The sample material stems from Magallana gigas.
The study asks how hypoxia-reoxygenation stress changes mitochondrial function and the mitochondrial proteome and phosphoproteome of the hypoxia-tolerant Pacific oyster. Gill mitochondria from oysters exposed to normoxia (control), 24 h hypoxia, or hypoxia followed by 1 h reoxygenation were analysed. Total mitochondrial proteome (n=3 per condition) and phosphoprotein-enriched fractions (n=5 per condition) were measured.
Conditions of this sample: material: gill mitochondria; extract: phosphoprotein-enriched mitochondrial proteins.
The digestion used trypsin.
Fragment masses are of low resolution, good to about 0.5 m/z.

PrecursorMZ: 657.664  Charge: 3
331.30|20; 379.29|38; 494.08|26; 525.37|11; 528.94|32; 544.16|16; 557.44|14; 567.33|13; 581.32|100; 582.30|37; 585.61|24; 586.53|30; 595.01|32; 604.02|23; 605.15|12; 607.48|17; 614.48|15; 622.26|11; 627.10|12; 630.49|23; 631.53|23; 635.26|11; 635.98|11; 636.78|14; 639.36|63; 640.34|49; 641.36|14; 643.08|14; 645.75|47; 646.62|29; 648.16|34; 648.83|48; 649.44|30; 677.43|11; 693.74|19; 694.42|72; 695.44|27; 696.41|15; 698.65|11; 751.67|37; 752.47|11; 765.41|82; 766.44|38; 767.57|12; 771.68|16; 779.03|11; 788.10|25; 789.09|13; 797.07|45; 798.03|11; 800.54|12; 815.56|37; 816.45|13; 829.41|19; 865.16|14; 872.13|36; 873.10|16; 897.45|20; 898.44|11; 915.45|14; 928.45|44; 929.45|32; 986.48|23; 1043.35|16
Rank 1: EVIKDTNDKYAISDFGR (99%)
Formula: C86H135N23O30
Monoisotopic mass: 1969.9745 Da
Residues whose order the peaks leave open: E1-V2, D5-N7, S13-D14, F15-R17
Ions assigned: y5 581.32, y7 765.41, y6 694.42, b11++ 639.36, b14++ 797.07, y8 928.45, y3 379.29, y7 13C 766.44, y5 13C 582.30, y13++ 751.67, y14++ 815.56, y15++ 872.13, b10-H2O++ 595.01, y8 13C 929.45, y9++ 528.94, y10++ 586.53, y6 13C 695.44, b14-H2O++ 788.10, b10++ 604.02, b11-H2O++ 630.49, b8-H2O 897.45, b8 915.45, b5-H2O 567.33, b7 800.54, b8-H2O 13C 898.44